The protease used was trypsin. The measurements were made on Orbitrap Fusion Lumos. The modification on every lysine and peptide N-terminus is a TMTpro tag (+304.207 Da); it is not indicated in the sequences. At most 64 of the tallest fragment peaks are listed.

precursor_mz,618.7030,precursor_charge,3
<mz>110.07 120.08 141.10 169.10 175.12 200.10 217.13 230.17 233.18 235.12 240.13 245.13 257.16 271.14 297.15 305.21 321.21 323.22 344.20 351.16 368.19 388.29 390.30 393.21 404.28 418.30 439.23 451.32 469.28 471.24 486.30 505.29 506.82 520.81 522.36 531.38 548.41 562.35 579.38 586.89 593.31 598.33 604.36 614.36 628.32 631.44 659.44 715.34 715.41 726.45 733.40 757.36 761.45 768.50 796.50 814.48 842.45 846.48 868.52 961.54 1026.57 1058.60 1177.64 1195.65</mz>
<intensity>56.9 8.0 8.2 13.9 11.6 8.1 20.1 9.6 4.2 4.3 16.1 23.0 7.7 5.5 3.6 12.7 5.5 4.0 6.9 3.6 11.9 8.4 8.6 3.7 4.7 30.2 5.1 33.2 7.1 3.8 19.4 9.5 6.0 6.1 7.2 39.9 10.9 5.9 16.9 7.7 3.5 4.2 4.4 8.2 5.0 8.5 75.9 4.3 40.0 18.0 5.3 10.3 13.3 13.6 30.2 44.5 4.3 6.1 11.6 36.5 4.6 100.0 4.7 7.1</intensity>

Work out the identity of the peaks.
175.12  y(1)+ +R
486.30  y(4)+ +PLT
614.36  y(5)+ +Q
715.41  y(6)+ +T
814.48  y(7)+ +V
961.54  y(8)+ +F
1058.60  y(9)+ +P
1195.65  y(10)+ +H
598.33  y(10)++
418.30  b(1)+ +L
531.38  b(2)+ +L
659.44  b(3)+ +Q
796.50  b(4)+ +H
520.81  b(6)++ +PF
469.28  y(4)-NH3+
1177.64  y(10)-H2O+
390.30  a(1)+
631.44  a(3)+
768.50  a(4)+
217.13  PF-CO internal
235.12  HP internal
245.13  PF internal
344.20  PFV internal
110.07  imm. H
120.08  imm. F
305.21  tag ion

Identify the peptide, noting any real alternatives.
* LLQHPFVTQPLTR (0.99)

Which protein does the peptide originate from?
Mitogen-activated protein kinase kinase kinase kinase 3 (Map4k3, Q99JP0), residues 267 to 279.

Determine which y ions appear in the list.
y1, y4, y5, y6, y7, y8, y9 and y10.

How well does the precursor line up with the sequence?
Theoretical m/z 618.7022; mass error +1.3 ppm.

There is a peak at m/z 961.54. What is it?
The m/z 961.54 peak is y(8)+, meaning the last 8 residues (FVTQPLTR), charge 1+.